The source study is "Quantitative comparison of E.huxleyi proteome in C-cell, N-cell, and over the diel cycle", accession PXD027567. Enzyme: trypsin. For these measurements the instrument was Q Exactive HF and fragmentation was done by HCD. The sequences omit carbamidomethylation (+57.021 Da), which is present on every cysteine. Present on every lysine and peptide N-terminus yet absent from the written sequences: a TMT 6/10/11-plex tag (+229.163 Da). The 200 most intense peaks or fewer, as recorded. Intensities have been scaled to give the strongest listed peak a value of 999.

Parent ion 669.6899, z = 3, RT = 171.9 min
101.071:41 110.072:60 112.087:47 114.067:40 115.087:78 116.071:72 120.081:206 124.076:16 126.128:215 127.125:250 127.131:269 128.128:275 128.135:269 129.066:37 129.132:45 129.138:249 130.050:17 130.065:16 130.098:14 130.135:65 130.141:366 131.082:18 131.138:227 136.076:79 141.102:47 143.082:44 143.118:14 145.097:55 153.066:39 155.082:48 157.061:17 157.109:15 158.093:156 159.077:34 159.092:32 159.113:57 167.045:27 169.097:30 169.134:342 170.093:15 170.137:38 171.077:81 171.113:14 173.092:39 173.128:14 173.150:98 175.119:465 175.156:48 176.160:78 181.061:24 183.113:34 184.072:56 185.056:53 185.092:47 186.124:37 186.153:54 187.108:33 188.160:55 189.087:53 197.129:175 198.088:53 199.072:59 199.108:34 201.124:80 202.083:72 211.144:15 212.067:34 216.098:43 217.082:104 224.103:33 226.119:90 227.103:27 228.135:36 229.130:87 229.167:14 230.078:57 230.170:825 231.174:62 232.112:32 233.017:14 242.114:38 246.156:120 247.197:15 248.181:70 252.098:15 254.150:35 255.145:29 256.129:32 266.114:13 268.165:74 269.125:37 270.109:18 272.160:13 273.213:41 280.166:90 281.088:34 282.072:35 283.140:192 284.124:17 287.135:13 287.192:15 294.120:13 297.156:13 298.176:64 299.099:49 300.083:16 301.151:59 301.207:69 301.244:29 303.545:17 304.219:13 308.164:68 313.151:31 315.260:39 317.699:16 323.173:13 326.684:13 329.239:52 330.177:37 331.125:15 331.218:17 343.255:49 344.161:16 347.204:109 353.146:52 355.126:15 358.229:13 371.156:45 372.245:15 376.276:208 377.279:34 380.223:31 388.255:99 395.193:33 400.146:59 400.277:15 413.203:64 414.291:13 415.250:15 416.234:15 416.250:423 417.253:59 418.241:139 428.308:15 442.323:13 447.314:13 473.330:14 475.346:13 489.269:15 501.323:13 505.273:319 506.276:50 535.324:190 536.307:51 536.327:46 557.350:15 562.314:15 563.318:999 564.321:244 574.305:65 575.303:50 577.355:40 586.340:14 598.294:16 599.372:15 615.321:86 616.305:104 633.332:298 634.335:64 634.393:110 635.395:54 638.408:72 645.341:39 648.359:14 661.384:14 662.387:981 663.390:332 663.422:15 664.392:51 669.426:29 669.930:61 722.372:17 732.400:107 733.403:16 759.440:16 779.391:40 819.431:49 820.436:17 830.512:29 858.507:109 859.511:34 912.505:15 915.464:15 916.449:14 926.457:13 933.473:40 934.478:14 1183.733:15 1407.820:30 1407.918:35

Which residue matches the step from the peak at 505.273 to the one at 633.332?
The peaks are 128.059 apart, matching glutamine (Q) with residue mass 128.059.

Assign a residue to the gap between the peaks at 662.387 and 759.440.
The match is proline (P): gap 97.053, residue mass 97.053.

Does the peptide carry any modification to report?
Modifications to report: none.

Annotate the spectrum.
101.071 [immonium Q], 112.087 [immonium R-17], 120.081 [immonium F], 126.128 [tag reporter], 127.125 [tag reporter], 127.131 [tag reporter], 128.128 [tag reporter], 128.135 [tag reporter], 129.132 [tag reporter], 129.138 [tag reporter], 130.135 [tag reporter], 130.141 [tag reporter], 131.082 [int(SA-28)], 131.138 [tag reporter], 145.097 [int(AT-28)], 155.082 [int(AT-18)], 157.109 [y1-18], 158.093 [y1-17], 159.077 [int(SA)], 159.092 [immonium W], 159.113 [int(SV-28)], 169.097 [int(SV-18)], 169.134 [int(VP-28)], 170.137 [int(VP-28) M+1], 173.092 [int(AT)], 173.128 [int(VT-28)], 175.119 [y1], 183.113 [int(VT-18)], 184.072 [int(NS-18)], 187.108 [int(SV)], 189.087 [int(TD-28)], 197.129 [int(VP)], 198.088 [int(QS-18)], 199.072 [int(TD-18)], 201.124 [int(VT)], 202.083 [int(NS)], 216.098 [int(QS)], 217.082 [int(TD)], 228.135 [int(VQ)], 229.130 [y2-17], 230.078 [int(DN)], 230.170 [intact tag], 231.174 [intact tag M+1], 246.156 [y2], 269.125 [int(QSA-18)], 280.166 [int(PVT-18)], 283.140 [int(NSV-18)], 287.135 [int(QSA)], 298.176 [int(PVT)], 301.151 [int(NSV)], 308.164 [y6-18^2+], 330.177 [y3-17], 331.125 [int(TDN)], 347.204 [y3], 388.255 [a1], 413.203 [int(PVTD)], 416.250 [b1], 417.253 [b1 M+1], 418.241 [y4], 505.273 [y5], 506.276 [y5 M+1], 535.324 [a2], 536.327 [a2 M+1], 563.318 [b2], 564.321 [b2 M+1], 615.321 [y6-18], 616.305 [y6-17], 633.332 [y6], 634.335 [y6 M+1], 634.393 [a3], 635.395 [a3 M+1], 662.387 [b3], 663.390 [b3 M+1], 664.392 [b3 M+2], 732.400 [y7], 733.403 [y7 M+1], 759.440 [b4], 819.431 [y8], 820.436 [y8 M+1], 830.512 [a5], 858.507 [b5], 859.511 [b5 M+1], 915.464 [y9-18], 916.449 [y9-17], 933.473 [y9], 934.478 [y9 M+1]

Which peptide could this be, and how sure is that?
WFVPVTDNSVQSATAR (prob. 99%)

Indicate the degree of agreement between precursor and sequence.
The error is +2.7 ppm, given a calculated m/z of 669.6881.